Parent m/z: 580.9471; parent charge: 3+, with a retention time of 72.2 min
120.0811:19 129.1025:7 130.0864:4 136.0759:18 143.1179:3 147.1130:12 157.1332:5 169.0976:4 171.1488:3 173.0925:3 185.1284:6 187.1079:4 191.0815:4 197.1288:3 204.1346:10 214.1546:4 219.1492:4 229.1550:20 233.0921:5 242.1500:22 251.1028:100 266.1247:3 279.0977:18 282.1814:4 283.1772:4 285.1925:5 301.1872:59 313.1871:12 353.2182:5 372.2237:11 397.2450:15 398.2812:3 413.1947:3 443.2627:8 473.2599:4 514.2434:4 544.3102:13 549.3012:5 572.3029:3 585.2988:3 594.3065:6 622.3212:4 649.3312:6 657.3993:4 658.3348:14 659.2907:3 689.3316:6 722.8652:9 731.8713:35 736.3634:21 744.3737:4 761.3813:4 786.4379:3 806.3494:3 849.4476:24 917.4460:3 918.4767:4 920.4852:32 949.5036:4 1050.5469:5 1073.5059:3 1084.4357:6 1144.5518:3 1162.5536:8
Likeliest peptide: DYFGAHTYELTAAPGK (0.99)
Chemical formula: C80H113N19O25
Calculated monoisotopic mass: 1739.8155 Da
Bond coverage: 13 of 15
Protein: 6-phosphogluconate dehydrogenase, decarboxylating (WBGene00093710, A0A2A6BDU8)
Protein's organism: Pristionchus pacificus
Order not fixed by the main ion series: D1-Y2, G4-A5
Identified fragments: 120.0811 immonium F | 129.1025 y1-H2O | 130.0864 y1-NH3 | 136.0759 immonium Y | 147.1130 y1 | 169.0976 int(AP) | 173.0925 int(TA) | 187.1079 y2-NH3 | 204.1346 y2 | 251.1028 a2 | 266.1247 int(GAH) | 279.0977 b2 | 283.1772 y3-H2O | 301.1872 y3 | 372.2237 y4 | 413.1947 int(FGAH) | 443.2627 y5 | 544.3102 y6 | 585.2988 y11-H2O++ | 594.3065 y11++ | 649.3312 y13-H2O++ | 657.3993 y7 | 658.3348 y13++ | 722.8652 y14-H2O++ | 731.8713 y14++ | 786.4379 y8 | 949.5036 y9 | 1050.5469 y10 | 1084.4357 b9

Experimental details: The study's record names Caenorhabditis briggsae and Pristionchus pacificus. Sample conditions: material: whole animals (gravid adults); genotype: wild type; treatment: IgG control (rabbit IgG); time: adult; extract: immunoprecipitation. The proteins underwent trypsin digestion. The measurements used Q Exactive Plus as the mass spectrometer and HCD for fragmentation.